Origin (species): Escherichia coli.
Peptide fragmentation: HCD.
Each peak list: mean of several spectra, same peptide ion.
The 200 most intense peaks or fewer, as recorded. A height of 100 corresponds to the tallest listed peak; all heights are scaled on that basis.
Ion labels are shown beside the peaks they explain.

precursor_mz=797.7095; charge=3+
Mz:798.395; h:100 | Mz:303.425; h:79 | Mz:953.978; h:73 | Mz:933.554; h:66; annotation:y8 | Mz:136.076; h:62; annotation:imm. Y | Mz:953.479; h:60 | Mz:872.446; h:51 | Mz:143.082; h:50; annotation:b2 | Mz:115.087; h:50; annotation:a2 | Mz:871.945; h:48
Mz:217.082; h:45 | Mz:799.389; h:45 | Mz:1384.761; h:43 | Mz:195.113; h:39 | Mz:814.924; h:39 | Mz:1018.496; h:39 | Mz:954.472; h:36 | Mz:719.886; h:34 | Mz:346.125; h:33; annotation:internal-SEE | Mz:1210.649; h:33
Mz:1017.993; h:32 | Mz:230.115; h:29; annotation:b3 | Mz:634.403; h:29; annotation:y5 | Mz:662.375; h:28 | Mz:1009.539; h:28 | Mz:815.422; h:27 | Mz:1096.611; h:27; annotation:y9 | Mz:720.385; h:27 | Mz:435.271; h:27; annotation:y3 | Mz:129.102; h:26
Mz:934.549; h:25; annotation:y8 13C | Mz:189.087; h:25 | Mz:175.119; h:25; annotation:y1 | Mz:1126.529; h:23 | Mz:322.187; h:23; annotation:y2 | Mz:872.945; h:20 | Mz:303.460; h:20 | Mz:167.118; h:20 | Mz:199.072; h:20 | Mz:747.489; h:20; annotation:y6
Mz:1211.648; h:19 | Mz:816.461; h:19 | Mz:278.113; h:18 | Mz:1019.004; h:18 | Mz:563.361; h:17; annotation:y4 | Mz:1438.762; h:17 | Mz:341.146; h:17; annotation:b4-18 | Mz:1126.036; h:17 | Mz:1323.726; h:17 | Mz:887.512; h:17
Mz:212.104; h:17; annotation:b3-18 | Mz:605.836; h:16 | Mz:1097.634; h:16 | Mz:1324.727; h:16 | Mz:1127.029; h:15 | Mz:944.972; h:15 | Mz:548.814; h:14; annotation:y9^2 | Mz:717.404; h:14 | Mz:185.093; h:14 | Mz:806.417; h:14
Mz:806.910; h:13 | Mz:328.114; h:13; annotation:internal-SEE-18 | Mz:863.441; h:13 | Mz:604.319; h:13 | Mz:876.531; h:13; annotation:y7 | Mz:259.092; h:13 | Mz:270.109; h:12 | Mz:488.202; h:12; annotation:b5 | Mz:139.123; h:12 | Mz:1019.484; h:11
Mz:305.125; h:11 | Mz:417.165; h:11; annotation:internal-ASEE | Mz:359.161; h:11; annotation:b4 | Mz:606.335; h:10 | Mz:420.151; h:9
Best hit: AASEEYN(deam)WDLDYGEIAKIFR, almost certain, 99%
Mods: deamidation on N7
Elemental formula: C109H155N25O36
Theoretical neutral mass: 2390.1067 Da
Cleavages seen: 13 of 19
Order not shown by the fragments: Y6-D11